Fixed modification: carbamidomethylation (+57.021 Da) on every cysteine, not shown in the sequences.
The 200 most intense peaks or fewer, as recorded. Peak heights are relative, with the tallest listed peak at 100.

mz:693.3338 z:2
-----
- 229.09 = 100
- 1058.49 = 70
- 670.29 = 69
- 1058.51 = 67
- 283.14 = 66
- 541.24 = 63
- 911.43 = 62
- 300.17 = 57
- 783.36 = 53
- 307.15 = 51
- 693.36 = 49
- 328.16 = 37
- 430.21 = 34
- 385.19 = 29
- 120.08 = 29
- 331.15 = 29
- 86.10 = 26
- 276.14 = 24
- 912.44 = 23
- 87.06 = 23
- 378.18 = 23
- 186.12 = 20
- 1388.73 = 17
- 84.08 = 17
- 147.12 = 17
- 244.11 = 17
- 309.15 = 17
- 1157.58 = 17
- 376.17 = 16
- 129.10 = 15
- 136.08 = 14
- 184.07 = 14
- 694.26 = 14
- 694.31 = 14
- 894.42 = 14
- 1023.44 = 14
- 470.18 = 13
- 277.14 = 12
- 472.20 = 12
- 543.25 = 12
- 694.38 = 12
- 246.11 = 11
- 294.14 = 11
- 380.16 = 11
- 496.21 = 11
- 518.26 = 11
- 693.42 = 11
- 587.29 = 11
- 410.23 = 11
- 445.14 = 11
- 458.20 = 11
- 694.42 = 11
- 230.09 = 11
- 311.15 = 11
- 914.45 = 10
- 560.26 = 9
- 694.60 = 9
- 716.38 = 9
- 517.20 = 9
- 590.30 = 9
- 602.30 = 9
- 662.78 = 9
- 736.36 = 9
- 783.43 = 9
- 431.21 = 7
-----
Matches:
* GGNVFQIEYACK, 99%
PTMs: only the fixed ones
Molecular formula: C61H92N16O19S
Precursor mass error: +6.1 ppm
Share of listed intensity explained: 53%
Backbone bonds with an ion: 8 of 11
Observed mass: 1384.653 Da
Order not shown by the fragments: G1-N3, C11-K12
Explained peaks: Imm-K-NH3 (84.08) | Imm-L/I (86.10) | a2 (87.06) | Imm-F (120.08) | y1-H2O (129.10) | b3 (229.09) | int FQ (276.14) | a4 (300.17) | y2 (307.15) | b4 (328.16) | y3 (378.18) | b5-NH3 (458.20) | int FQIE (518.26) | y4 (541.24) | y5 (670.29) | b7 (716.38) | y6 (783.36) | y7-NH3 (894.42) | y7 (911.43) | y7 13C (912.44) | y8 (1058.49) | y9 (1157.58)

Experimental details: This one is from Schistosoma haematobium. Sample conditions: run type: fraction series; strain: Egyptian strain; extract: OFFGEL fraction, trypsin digest; fraction: 11. Proteins were proteolysed with trypsin. The data come from TripleTOF 5600.